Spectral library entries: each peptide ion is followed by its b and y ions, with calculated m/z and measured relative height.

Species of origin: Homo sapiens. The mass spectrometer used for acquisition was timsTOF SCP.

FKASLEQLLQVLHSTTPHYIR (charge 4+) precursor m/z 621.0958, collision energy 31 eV
276.171: 54 [b2]
347.208: 57 [b3]
393.716: 76 [y6^2]
402.716: 100 [b7^2]
451.266: 60 [y3]
547.324: 38 [b5]
556.286: 44 [y9^2]
662.362: 17 [y11^2]
676.366: 55 [b6]
685.378: 63 [y5]
726.391: 91 [y12^2]
782.933: 48 [y13^2]
786.426: 13 [y6]
839.475: 100 [y14^2]
917.509: 98 [b8]
974.505: 49 [y8]

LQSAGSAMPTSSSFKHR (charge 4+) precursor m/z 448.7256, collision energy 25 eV
312.178: 100 [y2]
381.206: 81 [y6^2]
544.273: 69 [b6]
615.310: 90 [b7]
674.373: 28 [y5]
848.437: 29 [y7]

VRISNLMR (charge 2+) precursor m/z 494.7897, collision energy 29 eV
256.177: 41 [b2]
369.261: 40 [b3]
419.243: 78 [y3]
456.293: 53 [b4]
533.286: 45 [y4]
570.336: 68 [b5]
620.318: 96 [y5]
683.420: 43 [b6]
733.403: 100 [y6]
814.460: 37 [b7]

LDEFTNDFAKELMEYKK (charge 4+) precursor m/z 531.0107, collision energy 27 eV
275.208: 75 [y2]
349.681: 85 [y5^2]
438.271: 93 [y3]
505.229: 100 [b4]
698.354: 59 [y5]
701.358: 87 [y11^2]
808.903: 91 [y13^2]
811.438: 75 [y6]
940.481: 39 [y7]

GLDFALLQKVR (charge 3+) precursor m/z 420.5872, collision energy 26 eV
286.140: 39 [b3]
402.282: 99 [y3]
487.811: 14 [y8^2]
530.341: 71 [y4]
545.324: 69 [y9^2]
643.425: 52 [y5]
756.509: 39 [y6]
827.546: 100 [y7]

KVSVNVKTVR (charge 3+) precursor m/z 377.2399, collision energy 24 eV
301.703: 100 [y5^2]
375.235: 50 [y3]
378.242: 99 [b7^2]
414.271: 62 [b4]
451.775: 61 [y8^2]
501.309: 74 [y9^2]
503.330: 46 [y4]
528.314: 38 [b5]
602.398: 52 [y5]
716.441: 28 [y6]
815.510: 52 [y7]